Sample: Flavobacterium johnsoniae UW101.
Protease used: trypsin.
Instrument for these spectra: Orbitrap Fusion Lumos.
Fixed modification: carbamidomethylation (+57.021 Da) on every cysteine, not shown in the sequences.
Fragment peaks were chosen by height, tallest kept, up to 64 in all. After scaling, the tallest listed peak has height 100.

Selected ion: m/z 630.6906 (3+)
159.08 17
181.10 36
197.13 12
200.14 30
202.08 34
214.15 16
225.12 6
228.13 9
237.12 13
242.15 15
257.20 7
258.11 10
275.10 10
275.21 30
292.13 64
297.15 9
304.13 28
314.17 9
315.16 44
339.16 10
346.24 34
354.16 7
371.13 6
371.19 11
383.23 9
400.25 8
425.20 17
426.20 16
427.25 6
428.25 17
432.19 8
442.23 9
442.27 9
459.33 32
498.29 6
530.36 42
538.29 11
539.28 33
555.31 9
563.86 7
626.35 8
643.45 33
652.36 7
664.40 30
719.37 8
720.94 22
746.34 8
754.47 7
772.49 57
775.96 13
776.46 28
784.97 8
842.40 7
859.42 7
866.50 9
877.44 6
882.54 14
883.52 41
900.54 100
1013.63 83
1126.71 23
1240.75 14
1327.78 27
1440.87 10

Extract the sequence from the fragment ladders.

The precursor, m/z 630.6906 with charge state 3+, has neutral mass 1889.050 Da.

From a start of water plus a proton (19.018), the y ions read from the C-terminal end:
y2 275.21: +256.19 = a gap consistent with K + K
y3 346.24: +71.03 = A
y4 459.33: +113.09 = L/I
y5 530.36: +71.03 = A
y6 643.45: +113.09 = L/I
y7 772.49: +129.04 = E
y8 900.54: +128.05 = Q
y9 1013.63: +113.09 = L/I
y10 1126.71: +113.08 = L/I
y11 1240.75: +114.04 = N
y12 1327.78: +87.03 = S
y13 1440.87: +113.09 = L/I
Difference between MH+ and the last y ion: 449.19 = a gap (residues unknown)

Beginning at a proton (1.007), read the b ions from the N-terminus:
b2 159.08: +158.07 = possibly A + S, or G + T
b? 877.44: +718.36 = a gap (residues unknown)

Joining the ladders at b 159.08 and y 1440.87: 291.11 = possibly Q + Y

The steps fix [gap 158.07][gap 291.11]LSNLLQELALA[gap 256.19], where a mass stands for residues that they leave open. Mass does not tell L from I, so L stands for either.

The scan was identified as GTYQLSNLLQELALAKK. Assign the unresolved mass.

GT accounts for the 158.07 gap (calc. 158.069).
YQ accounts for the 291.11 gap (calc. 291.122).
KK accounts for the 256.19 gap (calc. 256.190).
The whole peptide comes to 1889.062 Da, against 1889.050 measured.

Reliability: firm, 99%
Ions assigned:
y2: 275.21
y3: 346.24
y4: 459.33
y5: 530.36
y6: 643.45
y7: 772.49
y8: 900.54
y9: 1013.63
y10: 1126.71
y10^2: 563.86
y11: 1240.75
y12: 1327.78
y12^2: 664.40
y13: 1440.87
y13^2: 720.94
y14^2: 784.97
y15^2: 866.50
b2: 159.08
b8: 877.44
y2-H2O: 257.20
y7-H2O: 754.47
y8-H2O: 882.54
y8-NH3: 883.52
y8-NH3^2: 442.27
y14-H2O^2: 775.96
y14-NH3^2: 776.46
b3-H2O: 304.13
b4-H2O: 432.19
b7-H2O: 746.34
b8-H2O: 859.42
internal-AK: 200.14
internal-SN: 202.08
internal-QL-CO: 214.15
internal-NL: 228.13
internal-QL: 242.15
internal-QE: 258.11
internal-YQ: 292.13
internal-LSN-H2O: 297.15
internal-ELA: 314.17
internal-LSN: 315.16
internal-LQE: 371.19
internal-ELAL: 427.25
internal-LSNL: 428.25
internal-QELA: 442.23